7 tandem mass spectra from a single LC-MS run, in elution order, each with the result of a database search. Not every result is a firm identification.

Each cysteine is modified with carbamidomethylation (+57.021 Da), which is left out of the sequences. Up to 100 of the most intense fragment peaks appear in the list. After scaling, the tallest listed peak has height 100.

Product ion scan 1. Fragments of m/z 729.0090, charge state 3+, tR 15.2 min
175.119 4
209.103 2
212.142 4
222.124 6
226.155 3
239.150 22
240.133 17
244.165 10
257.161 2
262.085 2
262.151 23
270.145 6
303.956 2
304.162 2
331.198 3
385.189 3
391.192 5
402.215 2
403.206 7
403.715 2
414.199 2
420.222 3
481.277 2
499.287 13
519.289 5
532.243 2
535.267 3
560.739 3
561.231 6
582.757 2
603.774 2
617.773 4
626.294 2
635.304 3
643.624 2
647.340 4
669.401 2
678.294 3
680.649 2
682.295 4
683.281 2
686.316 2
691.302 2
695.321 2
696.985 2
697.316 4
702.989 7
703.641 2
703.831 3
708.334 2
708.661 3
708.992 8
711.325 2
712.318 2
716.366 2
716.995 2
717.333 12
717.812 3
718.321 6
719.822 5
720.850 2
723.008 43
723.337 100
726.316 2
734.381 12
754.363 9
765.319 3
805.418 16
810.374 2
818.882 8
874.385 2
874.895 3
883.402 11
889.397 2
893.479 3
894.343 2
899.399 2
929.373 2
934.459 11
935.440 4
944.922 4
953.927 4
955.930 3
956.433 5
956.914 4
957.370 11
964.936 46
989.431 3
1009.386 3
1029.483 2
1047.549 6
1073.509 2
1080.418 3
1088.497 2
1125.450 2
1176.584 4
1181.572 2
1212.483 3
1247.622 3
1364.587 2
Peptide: no peptide assigned
Precursor neutral mass: 2184.005 Da

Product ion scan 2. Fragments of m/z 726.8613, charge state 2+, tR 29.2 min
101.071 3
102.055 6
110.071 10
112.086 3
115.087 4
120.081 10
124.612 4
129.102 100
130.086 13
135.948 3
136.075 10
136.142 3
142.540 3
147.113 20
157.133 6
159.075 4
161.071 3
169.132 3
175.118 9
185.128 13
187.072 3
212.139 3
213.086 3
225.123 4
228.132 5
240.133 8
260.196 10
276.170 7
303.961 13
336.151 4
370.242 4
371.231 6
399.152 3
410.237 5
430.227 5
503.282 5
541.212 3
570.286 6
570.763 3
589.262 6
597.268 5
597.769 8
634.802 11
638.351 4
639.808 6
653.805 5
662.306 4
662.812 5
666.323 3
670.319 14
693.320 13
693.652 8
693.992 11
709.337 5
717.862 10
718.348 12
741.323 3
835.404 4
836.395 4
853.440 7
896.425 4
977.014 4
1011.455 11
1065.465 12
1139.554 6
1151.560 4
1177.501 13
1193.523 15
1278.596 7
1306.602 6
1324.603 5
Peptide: IAEKDEEIDQLK with a sodium ion in place of a proton (+21.982 Da); the site is not settled
Match confidence: 90%
Precursor neutral mass: 1451.708 Da
Identified fragments: 147.113 y1 | 260.196 y2 | 503.282 y4 | 896.425 y7 | 1011.455 y8 | 1139.554 y9 | 570.286 y9++ | 634.802 y10++ | 670.319 y11++ | 185.128 b2 | 1065.465 b9 | 1193.523 b10 | 597.268 b10++ | 1306.602 b11 | 653.805 b11++ | 129.102 y1-H2O | 130.086 y1-NH3 | 370.242 y3-H2O | 371.231 y3-NH3 | 157.133 a2 | 717.862 p-H2O++ | 718.348 p-NH3++ | 101.071 imm. Q | 102.055 imm. E

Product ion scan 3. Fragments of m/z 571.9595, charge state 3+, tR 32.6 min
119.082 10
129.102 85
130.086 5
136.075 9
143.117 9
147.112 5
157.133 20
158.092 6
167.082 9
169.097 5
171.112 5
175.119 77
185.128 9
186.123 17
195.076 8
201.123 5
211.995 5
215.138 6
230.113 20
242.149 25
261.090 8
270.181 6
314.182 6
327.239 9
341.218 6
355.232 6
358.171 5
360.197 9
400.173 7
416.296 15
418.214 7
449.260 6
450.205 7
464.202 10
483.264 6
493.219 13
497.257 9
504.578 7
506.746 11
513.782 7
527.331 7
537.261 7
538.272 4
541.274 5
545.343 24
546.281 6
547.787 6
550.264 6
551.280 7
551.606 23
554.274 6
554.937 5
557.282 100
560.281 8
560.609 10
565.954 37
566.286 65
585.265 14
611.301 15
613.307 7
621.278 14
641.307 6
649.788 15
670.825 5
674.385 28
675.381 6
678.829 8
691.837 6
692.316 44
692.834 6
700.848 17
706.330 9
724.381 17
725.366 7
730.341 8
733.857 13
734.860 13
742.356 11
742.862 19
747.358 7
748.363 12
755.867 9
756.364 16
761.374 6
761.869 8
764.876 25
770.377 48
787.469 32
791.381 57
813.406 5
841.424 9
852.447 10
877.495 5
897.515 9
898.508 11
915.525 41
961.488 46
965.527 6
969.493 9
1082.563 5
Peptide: no peptide assigned
Precursor neutral mass: 1712.857 Da

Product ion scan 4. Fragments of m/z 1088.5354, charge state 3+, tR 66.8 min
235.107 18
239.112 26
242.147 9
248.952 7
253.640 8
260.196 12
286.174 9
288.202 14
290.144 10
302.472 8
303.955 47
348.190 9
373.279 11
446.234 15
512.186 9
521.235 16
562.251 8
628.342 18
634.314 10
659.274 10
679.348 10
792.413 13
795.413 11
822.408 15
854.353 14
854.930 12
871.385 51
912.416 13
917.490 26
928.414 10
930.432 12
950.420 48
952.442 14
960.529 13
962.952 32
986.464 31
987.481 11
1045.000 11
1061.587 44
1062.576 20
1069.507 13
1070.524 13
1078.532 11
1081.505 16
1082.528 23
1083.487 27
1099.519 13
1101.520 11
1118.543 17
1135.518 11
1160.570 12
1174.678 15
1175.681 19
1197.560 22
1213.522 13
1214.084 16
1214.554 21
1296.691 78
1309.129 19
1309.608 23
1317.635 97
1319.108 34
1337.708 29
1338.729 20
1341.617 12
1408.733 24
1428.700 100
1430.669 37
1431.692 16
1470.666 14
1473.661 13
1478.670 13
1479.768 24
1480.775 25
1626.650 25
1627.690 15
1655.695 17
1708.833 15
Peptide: not identified
Precursor neutral mass: 3262.584 Da

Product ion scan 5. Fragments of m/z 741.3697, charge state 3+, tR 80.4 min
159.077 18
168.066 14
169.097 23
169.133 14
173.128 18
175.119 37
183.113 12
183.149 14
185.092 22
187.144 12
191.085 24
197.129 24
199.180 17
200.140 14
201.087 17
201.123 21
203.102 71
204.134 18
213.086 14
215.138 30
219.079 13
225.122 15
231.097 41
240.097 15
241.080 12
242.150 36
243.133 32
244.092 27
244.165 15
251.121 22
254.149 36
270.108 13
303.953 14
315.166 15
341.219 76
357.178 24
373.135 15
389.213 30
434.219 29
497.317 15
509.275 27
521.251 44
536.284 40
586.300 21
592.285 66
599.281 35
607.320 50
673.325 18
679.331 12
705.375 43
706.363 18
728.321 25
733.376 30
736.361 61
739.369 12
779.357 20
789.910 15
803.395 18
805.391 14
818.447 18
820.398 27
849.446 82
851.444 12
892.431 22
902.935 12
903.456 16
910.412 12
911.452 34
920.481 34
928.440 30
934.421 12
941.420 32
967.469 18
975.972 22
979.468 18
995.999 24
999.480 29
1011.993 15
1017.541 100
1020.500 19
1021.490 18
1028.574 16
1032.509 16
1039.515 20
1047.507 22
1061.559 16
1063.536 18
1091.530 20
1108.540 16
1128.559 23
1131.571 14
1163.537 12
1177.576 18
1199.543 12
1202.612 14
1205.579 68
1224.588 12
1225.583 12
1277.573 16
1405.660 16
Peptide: GTLEDQIIQANPALEAFGNAK + a sodium ion in place of a proton (+21.982 Da) (site open)
Match confidence: 90%
Precursor neutral mass: 2221.087 Da
Identified fragments: 389.213 y4 | 536.284 y5 | 607.320 y6 | 736.361 y7 | 849.446 y8 | 920.481 y9 | 1017.541 y10 | 509.275 y10++ | 1131.571 y11 | 1202.612 y12 | 911.452 y17++ | 975.972 y18++ | 1032.509 y19++ | 159.077 b2 | 779.357 b7 | 892.431 b8 | 1020.500 b9 | 1091.530 b10 | 1205.579 b11 | 200.140 y2-H2O | 201.123 y2-NH3 | 315.166 y3-NH3 | 903.456 y9-NH3 | 902.935 y17-NH3++ | 967.469 y18-NH3++ | 254.149 b3-H2O | 244.165 a3 | 1063.536 a10 | 1177.576 a11

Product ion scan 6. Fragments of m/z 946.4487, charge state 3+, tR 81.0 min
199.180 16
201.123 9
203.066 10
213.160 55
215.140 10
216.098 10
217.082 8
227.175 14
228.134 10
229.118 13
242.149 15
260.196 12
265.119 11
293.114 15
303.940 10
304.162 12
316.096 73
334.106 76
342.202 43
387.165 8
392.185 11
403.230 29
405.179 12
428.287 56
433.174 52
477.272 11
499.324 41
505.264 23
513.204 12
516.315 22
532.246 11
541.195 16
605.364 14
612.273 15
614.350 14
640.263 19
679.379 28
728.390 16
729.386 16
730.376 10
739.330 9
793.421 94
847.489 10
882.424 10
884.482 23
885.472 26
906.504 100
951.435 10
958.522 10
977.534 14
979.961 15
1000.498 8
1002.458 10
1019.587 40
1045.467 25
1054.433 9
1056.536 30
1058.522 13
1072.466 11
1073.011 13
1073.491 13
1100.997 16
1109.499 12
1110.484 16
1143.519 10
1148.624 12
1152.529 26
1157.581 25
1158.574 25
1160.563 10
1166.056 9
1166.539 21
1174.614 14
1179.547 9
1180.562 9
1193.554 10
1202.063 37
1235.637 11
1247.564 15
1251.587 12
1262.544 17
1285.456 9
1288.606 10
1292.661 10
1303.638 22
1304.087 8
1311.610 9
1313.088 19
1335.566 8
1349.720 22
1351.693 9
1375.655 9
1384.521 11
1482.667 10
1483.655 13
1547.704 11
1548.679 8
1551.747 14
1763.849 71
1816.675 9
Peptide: IVEYLQSYDEITAMTGDGVNDAPALK with an aluminium ion in place of three protons (+23.958 Da) (unlocalised)
Match confidence: 90%
Protein match: Sarcoplasmic/endoplasmic reticulum calcium ATPase 1 (Atp2a1, Q8R429)
Organism: Mus musculus
Precursor neutral mass: 2836.324 Da
Identified fragments: 260.196 y2 | 428.287 y4 | 499.324 y5 | 614.350 y6 | 728.390 y7 | 884.482 y9 | 1056.536 y11 | 1157.581 y12 | 1288.606 y13 | 1110.484 y21++ | 1313.088 y24++ | 213.160 b2 | 342.202 b3 | 505.264 b4 | 1304.087 y24-H2O++ | 729.386 b6-NH3 | 477.272 a4 | 405.179 internal TAMT

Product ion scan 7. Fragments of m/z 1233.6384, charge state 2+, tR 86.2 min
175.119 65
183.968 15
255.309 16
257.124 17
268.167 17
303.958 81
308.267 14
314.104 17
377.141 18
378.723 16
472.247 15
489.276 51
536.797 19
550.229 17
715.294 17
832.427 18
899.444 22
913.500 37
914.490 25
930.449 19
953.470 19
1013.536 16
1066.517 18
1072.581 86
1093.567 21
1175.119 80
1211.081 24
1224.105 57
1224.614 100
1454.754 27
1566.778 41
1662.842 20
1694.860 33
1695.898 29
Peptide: DFNVGGYIQAVLDRNLAENISR picked at isotope +2
Match confidence: 90%
Modified residues: none
Formula: C107H170N32O35
Theoretical neutral mass: 2463.2506 Da
Share of listed intensity explained: 47%
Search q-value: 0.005
Precursor neutral mass: 2465.262 Da (M+2 peak)
Identified fragments: 175.119 y1 | 489.276 y4 | 1072.581 y9 | 1175.119 y21++ | 377.141 b3 | 1662.842 b15 | 472.247 y4-NH3 | 899.444 y8-NH3 | 1224.105 p-NH3++ | 1224.614 p-NH3++ isotope

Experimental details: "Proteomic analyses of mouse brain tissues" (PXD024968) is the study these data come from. The analysed material came from Mus musculus. Protease for the digest: trypsin. Instrument used: Q Exactive HF. Fragmentation used: HCD.